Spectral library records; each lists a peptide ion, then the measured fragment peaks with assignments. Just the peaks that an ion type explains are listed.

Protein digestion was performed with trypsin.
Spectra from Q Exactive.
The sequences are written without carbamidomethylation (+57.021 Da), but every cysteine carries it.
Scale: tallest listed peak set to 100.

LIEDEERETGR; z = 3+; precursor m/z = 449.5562
112.087,8.8% <R-NH3 immonium>
129.113,2.5% <R immonium>
158.092,14.7% <y1-NH3>
175.119,36.8% <y1>
199.181,100.0% <a2>
215.115,2.6% <y2-NH3>
227.176,12.5% <b2>
232.141,11.7% <y2>
333.189,26.4% <y3>
438.714,6.5% <y7 2+>
462.229,10.1% <y4>
551.741,5.7% <y9-H2O 2+>
560.747,18.2% <y9 2+>
601.305,7.0% <y5-NH3>
617.289,9.6% <y10 2+>
730.346,3.1% <y6-NH3>
974.419,2.9% <y8-NH3>
Conf.: 0.99